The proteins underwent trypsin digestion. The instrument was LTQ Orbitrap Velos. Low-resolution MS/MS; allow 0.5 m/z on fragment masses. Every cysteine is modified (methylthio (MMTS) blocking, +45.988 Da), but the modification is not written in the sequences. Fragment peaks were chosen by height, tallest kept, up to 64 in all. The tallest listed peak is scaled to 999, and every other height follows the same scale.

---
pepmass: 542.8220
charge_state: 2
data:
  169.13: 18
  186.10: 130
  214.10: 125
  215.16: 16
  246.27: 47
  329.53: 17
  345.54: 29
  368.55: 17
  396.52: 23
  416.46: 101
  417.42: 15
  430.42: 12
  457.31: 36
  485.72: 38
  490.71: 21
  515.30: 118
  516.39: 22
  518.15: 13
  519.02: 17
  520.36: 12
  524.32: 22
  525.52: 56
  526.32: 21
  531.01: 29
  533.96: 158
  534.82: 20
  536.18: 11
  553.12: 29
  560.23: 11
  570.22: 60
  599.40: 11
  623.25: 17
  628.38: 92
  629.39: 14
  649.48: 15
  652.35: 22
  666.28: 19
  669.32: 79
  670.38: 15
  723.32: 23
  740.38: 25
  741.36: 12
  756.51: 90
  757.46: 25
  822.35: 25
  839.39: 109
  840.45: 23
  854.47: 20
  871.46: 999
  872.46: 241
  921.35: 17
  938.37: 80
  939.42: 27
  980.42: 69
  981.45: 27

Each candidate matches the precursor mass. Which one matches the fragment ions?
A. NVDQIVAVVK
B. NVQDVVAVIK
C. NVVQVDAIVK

A, namely NVDQIVAVVK.

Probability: 0.99
Annotated peaks:
186.10  a2
214.10  b2
246.27  y2
457.31  b4
485.72  y9^2+
515.30  y5
516.39  y5 isotope
533.96  p-H2O^2+
570.22  b5
628.38  y6
629.39  y6 isotope
652.35  b6-NH3
669.32  b6
670.38  b6 isotope
723.32  b7-NH3
740.38  b7
741.36  b7 isotope
756.51  y7
757.46  y7 isotope
822.35  b8-NH3
839.39  b8
840.45  b8 isotope
871.46  y8
872.46  y8 isotope
938.37  b9
939.42  b9 isotope